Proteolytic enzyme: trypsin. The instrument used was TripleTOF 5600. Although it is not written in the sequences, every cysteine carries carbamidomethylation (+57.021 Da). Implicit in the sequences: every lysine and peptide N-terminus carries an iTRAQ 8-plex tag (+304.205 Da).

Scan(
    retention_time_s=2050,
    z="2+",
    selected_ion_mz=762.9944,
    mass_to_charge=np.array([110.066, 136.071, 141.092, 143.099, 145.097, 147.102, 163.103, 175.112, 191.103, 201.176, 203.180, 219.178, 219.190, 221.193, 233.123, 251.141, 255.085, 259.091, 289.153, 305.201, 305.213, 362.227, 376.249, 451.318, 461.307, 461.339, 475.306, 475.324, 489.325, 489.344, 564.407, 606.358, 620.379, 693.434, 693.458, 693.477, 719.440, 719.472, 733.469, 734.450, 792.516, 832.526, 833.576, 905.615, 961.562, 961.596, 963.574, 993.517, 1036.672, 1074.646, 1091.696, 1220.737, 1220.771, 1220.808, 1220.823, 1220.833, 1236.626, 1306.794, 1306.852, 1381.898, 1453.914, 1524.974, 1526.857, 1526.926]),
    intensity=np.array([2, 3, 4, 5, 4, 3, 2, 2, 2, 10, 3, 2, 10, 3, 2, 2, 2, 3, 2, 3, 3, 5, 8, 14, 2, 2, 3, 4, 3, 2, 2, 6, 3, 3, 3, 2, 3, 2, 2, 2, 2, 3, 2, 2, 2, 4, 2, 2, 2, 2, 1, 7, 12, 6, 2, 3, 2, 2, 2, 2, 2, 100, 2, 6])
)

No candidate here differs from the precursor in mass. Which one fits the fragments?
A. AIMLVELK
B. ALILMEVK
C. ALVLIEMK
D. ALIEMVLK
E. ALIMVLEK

Option A. Matches (b and y ions) = 12 for A, 4 for B, 4 for C, 6 for D and 8 for E.

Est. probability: 0.99
Fragment ions: precursor at 1524.974; y1 at 451.318; b1 at 376.249; b3 at 620.379; y3 at 693.434; b5 at 832.526; whole tag at 305.213; b2 at 489.325; y5 at 905.615; b7 at 1074.646; y4 at 792.516; y2 at 564.407; b4 at 733.469; b6 at 961.562; a2 at 461.339